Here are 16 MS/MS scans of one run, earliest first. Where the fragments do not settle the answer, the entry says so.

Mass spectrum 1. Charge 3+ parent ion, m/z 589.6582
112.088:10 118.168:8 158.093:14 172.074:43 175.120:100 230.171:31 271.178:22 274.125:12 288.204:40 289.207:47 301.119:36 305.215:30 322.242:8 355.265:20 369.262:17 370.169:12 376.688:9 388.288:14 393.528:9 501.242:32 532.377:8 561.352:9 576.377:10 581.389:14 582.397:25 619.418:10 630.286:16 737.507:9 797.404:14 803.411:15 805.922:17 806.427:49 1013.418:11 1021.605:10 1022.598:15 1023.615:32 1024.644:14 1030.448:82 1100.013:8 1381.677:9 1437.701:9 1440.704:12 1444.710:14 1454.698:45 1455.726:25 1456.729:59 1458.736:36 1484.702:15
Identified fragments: {"y1 +R": 175.120, "y5": 501.242, "y6 +E": 630.286, "y10": 1030.448, "b1++ +(+304.21)-K(+304.21)": 369.262, "y1-NH3": 158.093, "y3-NH3": 370.169, "y10-NH3": 1013.418, "immonium R-NH3": 112.088, "cleaved tag": 305.215}
Best hit: (+304.21)-K(+304.21)PSSEEGGPDR
Reliability: 90%
Modified residues: a TMTpro tag on the N-terminus and a TMTpro tag on K1
Cleavages seen: 4 of 10
Order not shown by the fragments: P2-E5, G7-D10

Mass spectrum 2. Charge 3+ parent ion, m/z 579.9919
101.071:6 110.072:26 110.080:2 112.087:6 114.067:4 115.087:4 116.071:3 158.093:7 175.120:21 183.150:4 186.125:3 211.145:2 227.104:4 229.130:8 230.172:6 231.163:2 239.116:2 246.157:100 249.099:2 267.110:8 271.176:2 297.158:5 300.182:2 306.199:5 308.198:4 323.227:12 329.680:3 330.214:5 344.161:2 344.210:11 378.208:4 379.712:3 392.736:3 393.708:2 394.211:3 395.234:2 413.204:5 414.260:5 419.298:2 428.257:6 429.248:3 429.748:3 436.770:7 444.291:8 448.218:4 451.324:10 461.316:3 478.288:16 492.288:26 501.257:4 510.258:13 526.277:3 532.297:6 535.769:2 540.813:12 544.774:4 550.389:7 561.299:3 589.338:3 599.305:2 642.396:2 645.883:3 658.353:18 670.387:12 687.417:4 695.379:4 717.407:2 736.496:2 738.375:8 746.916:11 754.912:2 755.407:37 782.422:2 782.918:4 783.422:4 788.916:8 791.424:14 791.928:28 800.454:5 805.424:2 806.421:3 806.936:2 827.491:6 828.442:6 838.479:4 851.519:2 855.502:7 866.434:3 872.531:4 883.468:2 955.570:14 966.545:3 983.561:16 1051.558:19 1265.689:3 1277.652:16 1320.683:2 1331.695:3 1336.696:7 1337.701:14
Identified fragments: {"y1 +R": 175.120, "y2 +A": 246.157, "y4 +SD": 448.218, "y5 +I": 561.299, "y6 +P": 658.353, "y6++": 329.680, "y7 +P": 755.407, "y7++": 378.208, "y8 +Q": 883.468, "y10 +PA": 1051.558, "y10++": 526.277, "y12 +PE": 1277.652, "b1 +(+304.21)-R": 461.316, "b1++": 231.163, "b3 +PE": 687.417, "b3++": 344.210, "b4++ +P": 392.736, "b5 +A": 855.502, "b5++": 428.257, "b6 +Q": 983.561, "b6++": 492.288, "b7++ +P": 540.813, "b8++ +P": 589.338, "b9++ +I": 645.883, "b11++ +SD": 746.916, "b12++ +A": 782.422, "y1-NH3": 158.093, "y2-NH3": 229.130, "y3-NH3": 344.161, "y7-NH3": 738.375, "y8-NH3": 866.434, "b2-NH3++": 271.176, "b3-NH3": 670.387, "b5-NH3": 838.479, "b6-NH3": 966.545, "b7-NH3++": 532.297, "a6": 955.570, "PI-CO internal": 183.150, "PI internal": 211.145, "PE internal": 227.104, "PAQ internal": 297.158, "PPI internal": 308.198, "PAQP internal": 394.211, "PPIS internal": 395.234, "PISD internal": 413.204, "PPISD internal": 510.258, "immonium Q": 101.071, "immonium R-NH3": 112.087, "b12++ M+1": 782.918, "b12++ M+2": 783.422}
Best hit: (+304.21)-RPEPAQPPISDAR
Reliability: 99%
Modified residues: a TMTpro tag on the N-terminus
Cleavages seen: 10 of 12
Order not shown by the fragments: P2-E3, S10-D11

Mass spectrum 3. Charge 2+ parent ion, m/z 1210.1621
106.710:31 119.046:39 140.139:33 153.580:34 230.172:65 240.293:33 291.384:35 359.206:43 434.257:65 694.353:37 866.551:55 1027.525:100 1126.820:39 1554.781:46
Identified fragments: {"y3 +PSR": 359.206, "y10": 1027.525, "b1 +(+304.21)-E": 434.257, "b2 +K(+304.21)": 866.551, "y7-H2O": 694.353}
Best hit: (+304.21)-EK(+304.21)PLSGGDSEVGAPQPSR
Reliability: 60%

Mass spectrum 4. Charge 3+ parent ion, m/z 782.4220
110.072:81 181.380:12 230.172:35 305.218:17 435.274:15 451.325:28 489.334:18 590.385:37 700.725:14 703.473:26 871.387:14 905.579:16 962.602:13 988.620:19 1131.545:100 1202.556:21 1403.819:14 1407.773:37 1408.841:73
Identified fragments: {"y10": 1131.545, "y11 +A": 1202.556, "b2 +(+304.21)-IA": 489.334, "b3 +T": 590.385, "b4 +I": 703.473, "b6 +TT": 905.579, "immonium H": 110.072, "cleaved tag": 305.218}
Best hit: (+304.21)-IATITTTHAPSQQGTQETR
Reliability: 90%
Modified residues: a TMTpro tag on the N-terminus
Cleavages seen: 6 of 18
Order not shown by the fragments: I1-A2, T7-H8, P10-R19

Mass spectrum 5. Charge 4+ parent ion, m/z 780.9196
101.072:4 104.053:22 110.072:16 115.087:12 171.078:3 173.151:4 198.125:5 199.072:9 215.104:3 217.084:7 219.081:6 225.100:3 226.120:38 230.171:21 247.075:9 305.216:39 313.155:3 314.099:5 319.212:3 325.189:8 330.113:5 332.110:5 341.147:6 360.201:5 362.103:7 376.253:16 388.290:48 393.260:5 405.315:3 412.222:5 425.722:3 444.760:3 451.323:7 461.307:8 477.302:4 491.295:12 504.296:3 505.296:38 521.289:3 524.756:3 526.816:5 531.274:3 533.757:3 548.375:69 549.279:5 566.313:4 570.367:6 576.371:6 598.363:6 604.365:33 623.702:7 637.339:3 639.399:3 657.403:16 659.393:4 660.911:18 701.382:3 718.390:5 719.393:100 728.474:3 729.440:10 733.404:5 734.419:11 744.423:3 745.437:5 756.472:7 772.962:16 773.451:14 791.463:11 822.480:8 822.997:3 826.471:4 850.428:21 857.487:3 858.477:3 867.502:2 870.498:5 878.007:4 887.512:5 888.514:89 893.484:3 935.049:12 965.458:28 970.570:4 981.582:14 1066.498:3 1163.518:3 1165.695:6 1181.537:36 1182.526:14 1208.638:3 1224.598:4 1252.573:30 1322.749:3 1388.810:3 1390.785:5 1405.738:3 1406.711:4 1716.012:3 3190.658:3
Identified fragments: {"y1 +K(+304.21)": 451.323, "y2 +P": 548.375, "y5 +GGE": 791.463, "y6 +P": 888.514, "y6++": 444.760, "y7++ +K(+304.21)": 660.911, "y8++ +H": 729.440, "y9++ +S": 772.962, "y12++ +PQV": 935.049, "y12+++": 623.702, "y13++ +A": 970.570, "b1 +(+304.21)-A": 376.253, "b2 +E": 505.296, "b3 +V": 604.365, "b4 +D": 719.393, "b5 +M": 850.428, "b6 +D": 965.458, "b8 +TD": 1181.537, "b9 +A": 1252.573, "y5-H2O": 773.451, "y6-H2O": 870.498, "y11-NH3++": 878.007, "b4-H2O": 701.382, "b8-H2O": 1163.518, "a2": 477.302, "a3": 576.371, "PQ-CO internal": 198.125, "DT-H2O internal": 199.072, "VD internal": 215.104, "DT internal": 217.084, "DM-CO internal": 219.081, "SH internal": 225.100, "PQ internal": 226.120, "DM internal": 247.075, "DTD-H2O internal": 314.099, "PQV internal": 325.189, "DTD internal": 332.110, "PGGE internal": 341.147, "DMD internal": 362.103, "PQVS internal": 412.222, "PQVSH internal": 549.279, "HK(+304.21) internal": 570.367, "SHK(+304.21) internal": 657.403, "VSHK(+304.21) internal": 756.472, "PQVSHK(+304.21) internal": 981.582, "immonium Q": 101.072, "immonium M": 104.053, "immonium H": 110.072, "cleaved tag": 305.216}
Best hit: (+304.21)-AEVDMDTDAPQVSHK(+304.21)PGGEPK(+304.21)
Reliability: 99%
Modified residues: a TMTpro tag on the N-terminus, a TMTpro tag on K15 and a TMTpro tag on K21
Cleavages seen: 15 of 20
Order not shown by the fragments: T7-D8, P10-V12, G17-E19

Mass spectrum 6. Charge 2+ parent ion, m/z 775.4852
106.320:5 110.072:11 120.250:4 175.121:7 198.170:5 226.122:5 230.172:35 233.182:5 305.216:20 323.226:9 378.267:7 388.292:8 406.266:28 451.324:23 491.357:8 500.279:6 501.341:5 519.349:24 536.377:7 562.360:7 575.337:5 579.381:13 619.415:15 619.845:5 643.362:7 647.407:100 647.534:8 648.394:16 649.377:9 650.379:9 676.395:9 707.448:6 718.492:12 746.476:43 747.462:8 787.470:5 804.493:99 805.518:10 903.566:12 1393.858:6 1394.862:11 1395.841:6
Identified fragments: {"y1 +K(+304.21)": 451.324, "y2 +Q": 579.381, "y3 +Q": 707.448, "y4 +P": 804.493, "y5 +V": 903.566, "b1 +(+304.21)-T": 406.266, "b2 +I": 519.349, "b3 +Q": 647.407, "b4 +V": 746.476, "y2-NH3": 562.360, "y4-NH3": 787.470, "b2-H2O": 501.341, "a1": 378.267, "a2": 491.357, "a3": 619.415, "PQ internal": 226.122, "cleaved tag": 305.216}
Best hit: (+304.21)-TIQVPQQK(+304.21)
Reliability: 99%
Modified residues: a TMTpro tag on the N-terminus and a TMTpro tag on K8
Cleavages seen: 7 of 7
Order not shown by the fragments: none

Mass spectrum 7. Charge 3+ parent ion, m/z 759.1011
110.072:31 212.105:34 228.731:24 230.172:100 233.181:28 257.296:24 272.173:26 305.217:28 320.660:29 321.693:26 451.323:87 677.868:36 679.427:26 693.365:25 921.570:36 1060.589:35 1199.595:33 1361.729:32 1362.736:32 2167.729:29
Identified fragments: {"y1 +K(+304.21)": 451.323, "y3 +EV": 679.427, "y5 +LE": 921.570, "b3 +(+304.21)-QEM": 693.365, "b6++ +NK(+304.21)D": 677.868, "cleaved tag": 305.217}
Best hit: (+304.21)-QEMNK(+304.21)DLEEVK(+304.21)
Reliability: 90%
Modified residues: a TMTpro tag on the N-terminus, a TMTpro tag on K5 and a TMTpro tag on K11
Cleavages seen: 4 of 10
Order not shown by the fragments: Q1-M3, N4-D6, L7-E8, E9-V10

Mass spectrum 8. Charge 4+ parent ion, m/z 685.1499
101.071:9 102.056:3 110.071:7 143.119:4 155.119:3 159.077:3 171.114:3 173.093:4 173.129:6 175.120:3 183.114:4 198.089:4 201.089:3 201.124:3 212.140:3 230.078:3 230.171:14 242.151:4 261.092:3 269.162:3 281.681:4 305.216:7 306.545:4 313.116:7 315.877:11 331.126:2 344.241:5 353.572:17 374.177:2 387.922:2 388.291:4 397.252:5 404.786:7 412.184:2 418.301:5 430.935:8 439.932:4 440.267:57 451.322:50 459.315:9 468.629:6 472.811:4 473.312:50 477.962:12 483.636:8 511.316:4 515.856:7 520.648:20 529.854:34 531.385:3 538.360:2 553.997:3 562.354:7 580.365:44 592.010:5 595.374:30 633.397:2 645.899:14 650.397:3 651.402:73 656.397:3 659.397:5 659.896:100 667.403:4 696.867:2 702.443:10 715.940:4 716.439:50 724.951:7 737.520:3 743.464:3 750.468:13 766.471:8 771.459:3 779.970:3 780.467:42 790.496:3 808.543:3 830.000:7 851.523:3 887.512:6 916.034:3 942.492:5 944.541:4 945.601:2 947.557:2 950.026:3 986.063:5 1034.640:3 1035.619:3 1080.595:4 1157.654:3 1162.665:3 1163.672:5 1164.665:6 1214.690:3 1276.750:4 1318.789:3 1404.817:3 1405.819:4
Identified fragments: {"y1 +K(+304.21)": 451.322, "y2 +E": 580.365, "y3 +A": 651.402, "y4 +V": 750.468, "y5 +T": 851.523, "b1 +(+304.21)-K(+304.21)": 737.520, "b2++ +A": 404.786, "b3++ +H": 473.312, "b3+++": 315.877, "b4++ +L": 529.854, "b4+++": 353.572, "b5++ +M": 595.374, "b5+++": 397.252, "b6 +E": 1318.789, "b6++": 659.896, "b6+++": 440.267, "b7++ +I": 716.439, "b7+++": 477.962, "b8++ +Q": 780.467, "b8+++": 520.648, "b9++ +V": 830.000, "y2-H2O": 562.354, "y2-H2O++": 281.681, "y3-H2O": 633.397, "y7-H2O": 947.557, "b8-H2O++": 771.459, "b13-NH3++": 986.063, "VA-CO internal": 143.119, "GT internal": 159.077, "VA internal": 171.114, "AE-CO internal": 173.093, "TV-CO internal": 173.129, "TV-H2O internal": 183.114, "AE internal": 201.089, "TV internal": 201.124, "IQ internal": 242.151, "ME internal": 261.092, "LME internal": 374.177, "immonium Q": 101.071, "immonium E": 102.056, "immonium H": 110.071, "cleaved tag": 305.216}
Best hit: (+304.21)-K(+304.21)AHLMEIQVNGGTVAEK(+304.21)
Reliability: 90%
Modified residues: a TMTpro tag on the N-terminus, a TMTpro tag on K1 and a TMTpro tag on K17
Cleavages seen: 14 of 16
Order not shown by the fragments: N10-G12

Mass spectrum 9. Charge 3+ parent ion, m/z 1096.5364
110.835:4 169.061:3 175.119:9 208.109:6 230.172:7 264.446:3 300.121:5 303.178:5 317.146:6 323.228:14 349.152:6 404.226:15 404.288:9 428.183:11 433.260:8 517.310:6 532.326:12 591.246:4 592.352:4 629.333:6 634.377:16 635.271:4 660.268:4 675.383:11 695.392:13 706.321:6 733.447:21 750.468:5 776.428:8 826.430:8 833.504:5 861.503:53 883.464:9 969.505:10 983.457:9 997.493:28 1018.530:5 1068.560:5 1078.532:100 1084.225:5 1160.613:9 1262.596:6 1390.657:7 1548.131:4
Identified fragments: {"y1 +R": 175.119, "y2 +Q": 303.178, "y3 +T": 404.226, "y4 +I": 517.310, "y6 +SA": 675.383, "y7 +T": 776.428, "y9 +NQ": 1018.530, "y11 +DE": 1262.596, "y12 +Q": 1390.657, "b1 +(+304.21)-V": 404.288, "b3 +TE": 634.377, "b4 +V": 733.447, "b5 +Q": 861.503, "b8 +PSD": 1160.613, "a5": 833.504, "PSD internal": 300.121, "QTS internal": 317.146, "PSDQY internal": 591.246}
Best hit: (+304.21)-VTEVQPSDQYSMEVQDENQTSAITQR
Reliability: 99%
Modified residues: a TMTpro tag on the N-terminus
Cleavages seen: 14 of 25
Order not shown by the fragments: T2-E3, P6-D8, Q9-V14, D16-E17, N18-Q19, S21-A22

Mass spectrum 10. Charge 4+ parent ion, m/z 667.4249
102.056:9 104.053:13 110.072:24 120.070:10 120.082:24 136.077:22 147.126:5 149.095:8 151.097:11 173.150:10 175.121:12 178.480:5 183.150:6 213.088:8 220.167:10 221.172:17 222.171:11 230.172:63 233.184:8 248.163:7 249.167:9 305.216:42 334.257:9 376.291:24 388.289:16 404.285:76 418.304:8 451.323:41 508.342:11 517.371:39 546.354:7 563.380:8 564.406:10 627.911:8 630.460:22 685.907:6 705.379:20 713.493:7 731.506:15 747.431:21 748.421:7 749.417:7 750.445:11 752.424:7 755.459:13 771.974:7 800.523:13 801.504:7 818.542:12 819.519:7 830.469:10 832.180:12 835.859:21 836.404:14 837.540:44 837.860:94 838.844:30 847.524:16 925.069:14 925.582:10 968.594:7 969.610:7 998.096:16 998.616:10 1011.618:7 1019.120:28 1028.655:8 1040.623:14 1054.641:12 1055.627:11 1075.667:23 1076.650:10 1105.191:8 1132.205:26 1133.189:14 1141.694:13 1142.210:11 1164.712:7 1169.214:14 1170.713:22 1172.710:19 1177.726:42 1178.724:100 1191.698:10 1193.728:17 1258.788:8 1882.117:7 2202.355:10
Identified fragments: {"y1 +K(+304.21)": 451.323, "y4++ +LEK(+304.21)": 563.380, "y5++ +E": 627.911, "y10++": 925.069, "y11++ +S": 968.594, "y12++ +T": 1019.120, "y13++ +L": 1075.667, "y14++ +I": 1132.205, "b1 +(+304.21)-V": 404.285, "b2 +I": 517.371, "b3 +L": 630.460, "b4 +T": 731.506, "b5 +S": 818.542, "b7 +PL": 1028.655, "b4-H2O": 713.493, "b5-H2O": 800.523, "a1": 376.291, "immonium E": 102.056, "cleaved tag": 305.216}
Best hit: (+304.21)-VILTSPLIRDELEK(+304.21)K(+304.21)
Reliability: 99%
Modified residues: a TMTpro tag on the N-terminus, a TMTpro tag on K14 and a TMTpro tag on K15
Cleavages seen: 9 of 14
Order not shown by the fragments: P6-L7, I8-D10, L12-K14

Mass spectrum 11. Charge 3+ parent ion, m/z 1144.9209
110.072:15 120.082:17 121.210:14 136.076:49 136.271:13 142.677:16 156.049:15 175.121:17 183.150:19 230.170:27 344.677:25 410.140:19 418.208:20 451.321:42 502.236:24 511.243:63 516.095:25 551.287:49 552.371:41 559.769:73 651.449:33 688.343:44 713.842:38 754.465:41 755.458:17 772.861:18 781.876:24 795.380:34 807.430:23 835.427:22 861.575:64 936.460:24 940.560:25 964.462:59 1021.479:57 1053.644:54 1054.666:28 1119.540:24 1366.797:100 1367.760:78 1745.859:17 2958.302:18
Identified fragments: {"y1 +R": 175.121, "y8": 754.465, "y10 +SV": 940.560, "y11 +L": 1053.644, "y14 +PTD": 1366.797, "b2 +(+304.21)-MD": 551.287, "b3 +H": 688.343, "b3++": 344.677, "b4 +F": 835.427, "b4++": 418.208, "b5 +E": 964.462, "b6 +G": 1021.479, "b6++": 511.243, "b7++ +P": 559.769, "b10++ +PPN": 713.842, "b11++ +Y": 795.380, "y16-NH3++": 807.430, "b6-H2O++": 502.236, "a5": 936.460, "immonium H": 110.072, "immonium F": 120.082, "immonium Y": 136.076}
Best hit: (+304.21)-MDHFEGPPPNYVNTYPTDLSVGAGPAILR
Reliability: 90%
Modified residues: a TMTpro tag on the N-terminus
Cleavages seen: 13 of 28
Order not shown by the fragments: M1-D2, P8-N10, V12-Y15, P16-D18, S20-V21, G22-L28

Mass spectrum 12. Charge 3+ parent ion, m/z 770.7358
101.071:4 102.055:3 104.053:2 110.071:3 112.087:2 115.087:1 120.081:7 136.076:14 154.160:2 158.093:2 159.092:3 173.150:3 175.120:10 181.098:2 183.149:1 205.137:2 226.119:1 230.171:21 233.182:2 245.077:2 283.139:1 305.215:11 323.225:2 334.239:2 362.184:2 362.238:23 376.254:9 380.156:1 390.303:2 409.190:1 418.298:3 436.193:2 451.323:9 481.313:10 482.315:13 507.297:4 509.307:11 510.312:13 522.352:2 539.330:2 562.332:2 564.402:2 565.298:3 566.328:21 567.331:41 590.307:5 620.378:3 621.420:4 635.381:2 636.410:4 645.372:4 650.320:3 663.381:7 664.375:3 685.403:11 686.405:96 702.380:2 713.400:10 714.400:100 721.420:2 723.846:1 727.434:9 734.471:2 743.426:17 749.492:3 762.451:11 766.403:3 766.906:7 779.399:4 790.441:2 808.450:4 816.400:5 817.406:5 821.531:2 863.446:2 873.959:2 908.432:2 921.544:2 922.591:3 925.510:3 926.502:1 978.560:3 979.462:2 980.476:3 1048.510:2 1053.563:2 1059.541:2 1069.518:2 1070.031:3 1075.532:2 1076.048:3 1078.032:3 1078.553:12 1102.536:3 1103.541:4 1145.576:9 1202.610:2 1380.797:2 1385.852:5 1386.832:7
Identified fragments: {"y1 +R": 175.120, "y4 +WTQ": 590.307, "y6 +PE": 816.400, "y12++": 766.403, "b2 +(+304.21)-ME": 565.298, "b3 +V": 664.375, "b4 +D": 779.399, "b5 +E": 908.432, "b6 +A": 979.462, "y1-NH3": 158.093, "y8-NH3": 1102.536, "b15-H2O++": 1059.541, "immonium Q": 101.071, "immonium E": 102.055, "immonium M": 104.053, "immonium R-NH3": 112.087, "immonium F": 120.081, "immonium W": 159.092, "cleaved tag": 305.215, "y6 M+1": 817.406, "y8-NH3 M+1": 1103.541}
Best hit: (+304.21)-MEVDEALVFRPEWTQR
Reliability: 90%
Modified residues: a TMTpro tag on the N-terminus
Cleavages seen: 8 of 15
Order not shown by the fragments: M1-E2, L7-R10, P11-E12, W13-Q15

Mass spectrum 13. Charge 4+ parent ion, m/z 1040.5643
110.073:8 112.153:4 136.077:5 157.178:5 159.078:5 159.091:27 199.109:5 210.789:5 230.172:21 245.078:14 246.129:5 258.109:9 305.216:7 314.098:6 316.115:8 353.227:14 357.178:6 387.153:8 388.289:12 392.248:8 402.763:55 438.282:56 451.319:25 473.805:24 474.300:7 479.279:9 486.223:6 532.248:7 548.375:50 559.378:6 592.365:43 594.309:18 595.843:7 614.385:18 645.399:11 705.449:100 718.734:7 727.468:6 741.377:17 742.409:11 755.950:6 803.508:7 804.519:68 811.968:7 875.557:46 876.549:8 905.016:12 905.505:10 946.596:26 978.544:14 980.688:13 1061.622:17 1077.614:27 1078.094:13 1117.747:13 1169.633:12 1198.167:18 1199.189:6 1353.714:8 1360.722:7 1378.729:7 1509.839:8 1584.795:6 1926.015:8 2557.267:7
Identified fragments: {"y1 +K(+304.21)": 451.319, "y2 +P": 548.375, "y3 +K(+304.21)": 980.688, "y4 +H": 1117.747, "y4++": 559.378, "y6++ +GD": 645.399, "y8 +GY": 1509.839, "y9++ +L": 811.968, "y11++ +GE": 905.016, "y12++ +F": 978.544, "y14++ +PT": 1077.614, "y14+++": 718.734, "y16++ +PS": 1169.633, "y17++ +G": 1198.167, "b1 +(+304.21)-S": 392.248, "b2 +S": 479.279, "b3 +I": 592.365, "b4 +I": 705.449, "b5 +V": 804.519, "b6 +A": 875.557, "b7 +A": 946.596, "b8 +D": 1061.622, "b11 +EST": 1378.729, "b11-H2O": 1360.722, "PT internal": 199.109, "DE internal": 245.078, "AAD internal": 258.109, "ADE internal": 316.115, "VAAD internal": 357.178, "AADE internal": 387.153, "immonium H": 110.073, "immonium Y": 136.077, "immonium W": 159.091, "cleaved tag": 305.216}
Best hit: (+304.21)-SSIIVAADESTISWGPSPTFGELGYGDHK(+304.21)PK(+304.21)
Reliability: 99%
Modified residues: a TMTpro tag on the N-terminus, a TMTpro tag on K29 and a TMTpro tag on K31
Cleavages seen: 21 of 30
Order not shown by the fragments: E9-T11, I12-W14, P16-S17, P18-T19, G21-E22, G24-Y25, G26-D27

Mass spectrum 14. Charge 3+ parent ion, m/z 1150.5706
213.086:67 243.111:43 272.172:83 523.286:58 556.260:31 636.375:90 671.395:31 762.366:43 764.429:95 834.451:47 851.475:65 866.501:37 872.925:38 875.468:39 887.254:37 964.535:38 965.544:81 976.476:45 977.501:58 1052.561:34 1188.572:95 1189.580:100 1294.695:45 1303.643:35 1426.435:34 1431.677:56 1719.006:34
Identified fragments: {"y2 +PR": 272.172, "y7": 762.366, "y9 +TL": 976.476, "y11 +PD": 1188.572, "b2 +(+304.21)-SM": 523.286, "b3 +L": 636.375, "b4 +Q": 764.429, "b5 +S": 851.475, "b6 +L": 964.535, "b5-NH3": 834.451, "PD internal": 213.086, "QN internal": 243.111, "y11 M+1": 1189.580}
Best hit: (+304.21)-SMLQSLSQNPDLAAQMQNPDTLSAMSNPR
Reliability: 90%
Modified residues: a TMTpro tag on the N-terminus
Cleavages seen: 9 of 28
Order not shown by the fragments: S1-M2, S7-N18, P19-D20, T21-L22, S23-N27, P28-R29

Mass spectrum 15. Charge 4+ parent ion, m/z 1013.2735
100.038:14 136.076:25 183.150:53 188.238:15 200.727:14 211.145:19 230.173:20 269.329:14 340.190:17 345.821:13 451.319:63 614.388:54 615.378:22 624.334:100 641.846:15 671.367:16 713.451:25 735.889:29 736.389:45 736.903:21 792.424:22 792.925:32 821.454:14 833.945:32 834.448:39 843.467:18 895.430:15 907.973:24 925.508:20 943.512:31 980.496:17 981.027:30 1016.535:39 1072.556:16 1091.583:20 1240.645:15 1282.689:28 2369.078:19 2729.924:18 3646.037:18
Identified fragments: {"y1 +K(+304.21)": 451.319, "y2 +Y": 614.388, "y3 +V": 713.451, "b3 +(+304.21)-GFD": 624.334, "b8": 1091.583, "b10++ +LH": 671.367, "b11++ +E": 735.889, "b12++ +L": 792.424, "b15++ +TFQ": 980.496, "y5-NH3": 925.508, "b13-H2O++": 833.945, "PIE internal": 340.190, "immonium Y": 136.076, "b11++ M+1": 736.389, "b12++ M+1": 792.925, "b13-H2O++ M+1": 834.448}
Best hit: (+304.21)-GFDPSSPVLHELTFQAM(+15.99)SYDLLPIENDVYK(+304.21)
Reliability: 90%
Modified residues: a TMTpro tag on the N-terminus, oxidation on M17 and a TMTpro tag on K30
Cleavages seen: 9 of 29
Order not shown by the fragments: G1-D3, P4-V8, L9-H10, T13-Q15, A16-D27

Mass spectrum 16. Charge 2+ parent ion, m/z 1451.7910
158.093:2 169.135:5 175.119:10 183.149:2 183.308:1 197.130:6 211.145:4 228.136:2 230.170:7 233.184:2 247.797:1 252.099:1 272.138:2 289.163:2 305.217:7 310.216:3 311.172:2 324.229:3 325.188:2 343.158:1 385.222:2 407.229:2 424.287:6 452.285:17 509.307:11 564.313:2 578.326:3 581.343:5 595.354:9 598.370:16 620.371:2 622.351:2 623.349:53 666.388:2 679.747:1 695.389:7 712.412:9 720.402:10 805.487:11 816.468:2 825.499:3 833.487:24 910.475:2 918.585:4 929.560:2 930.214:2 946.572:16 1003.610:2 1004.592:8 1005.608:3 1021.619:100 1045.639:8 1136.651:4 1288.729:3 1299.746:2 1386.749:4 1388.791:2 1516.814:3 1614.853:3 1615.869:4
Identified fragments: {"y1 +R": 175.119, "y2 +N": 289.163, "y5 +PVL": 598.370, "y6 +N": 712.412, "y7 +L": 825.499, "y9 +PV": 1021.619, "y10 +D": 1136.651, "y12 +SY": 1386.749, "y14 +VE": 1614.853, "b1 +(+304.21)-F": 452.285, "b2 +G": 509.307, "b3 +N": 623.349, "b4 +P": 720.402, "b5 +L": 833.487, "b6 +L": 946.572, "b7 +V": 1045.639, "b9 +QD": 1288.729, "y1-NH3": 158.093, "y2-NH3": 272.138, "y3-NH3": 385.222, "y5-NH3": 581.343, "y6-NH3": 695.389, "y9-NH3": 1004.592, "b5-NH3": 816.468, "a1": 424.287, "a3": 595.354, "a5": 805.487, "PV-CO internal": 169.135, "PL-CO internal": 183.149, "PV internal": 197.130, "PL internal": 211.145, "VQ internal": 228.136, "PVL internal": 310.216, "NPV internal": 311.172, "PLL internal": 324.229, "NPL internal": 325.188, "PLLVQD internal": 666.388, "cleaved tag": 305.217, "y14 M+1": 1615.869}
Best hit: (+304.21)-FGNPLLVQDVESYDPVLNPVLNR
Reliability: 99%
Modified residues: a TMTpro tag on the N-terminus
Cleavages seen: 16 of 22
Order not shown by the fragments: Q8-D9, V10-E11, S12-Y13, P15-V16, P19-L21

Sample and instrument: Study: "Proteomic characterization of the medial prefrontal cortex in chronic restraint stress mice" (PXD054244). The sample was obtained from Mus musculus. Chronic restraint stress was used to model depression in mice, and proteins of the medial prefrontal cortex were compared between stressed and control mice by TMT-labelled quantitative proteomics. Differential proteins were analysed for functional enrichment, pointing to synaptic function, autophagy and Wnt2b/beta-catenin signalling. The sample: material: medial prefrontal cortex. Cleavage enzyme: trypsin. Instrument: Orbitrap Fusion Lumos.